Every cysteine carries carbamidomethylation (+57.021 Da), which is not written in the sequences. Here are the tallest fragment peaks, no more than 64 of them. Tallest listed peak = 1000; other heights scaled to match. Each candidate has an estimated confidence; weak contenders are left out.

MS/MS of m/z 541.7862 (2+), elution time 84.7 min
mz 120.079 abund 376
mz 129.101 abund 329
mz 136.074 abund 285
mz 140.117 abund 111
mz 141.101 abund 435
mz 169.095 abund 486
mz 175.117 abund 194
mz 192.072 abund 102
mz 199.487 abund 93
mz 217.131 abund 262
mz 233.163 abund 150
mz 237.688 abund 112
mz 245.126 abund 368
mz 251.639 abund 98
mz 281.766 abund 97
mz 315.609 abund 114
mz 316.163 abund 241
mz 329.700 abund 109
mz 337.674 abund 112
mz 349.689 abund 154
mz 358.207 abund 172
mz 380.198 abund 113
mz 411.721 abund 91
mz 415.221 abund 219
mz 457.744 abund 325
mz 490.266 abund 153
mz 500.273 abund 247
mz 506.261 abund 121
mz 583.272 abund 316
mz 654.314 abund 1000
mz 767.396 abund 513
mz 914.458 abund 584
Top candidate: APFIASFSSR
Chance of being right: 0.99
Modified residues: none; Theoretical neutral mass: 1081.5556 Da; Precursor mass error: +2.0 ppm; Intensity explained: 63%; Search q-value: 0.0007; Order not shown by the fragments: S6-S9
Matched peaks: y1 (175.117), y5 (583.272), y6 (654.314), y7 (767.396), y8 (914.458), y9^2+ (506.261), b2 (169.095), b3 (316.163), a2 (141.101), internal-PF-CO (217.131), internal-PF (245.126), internal-PFI (358.207), immonium F (120.079)

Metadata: Recorded for this sample: organism: Nicotiana benthamiana. The proteins were cleaved with trypsin. The fragmentation method was HCD, and the measurements were made on Orbitrap Exploris 480.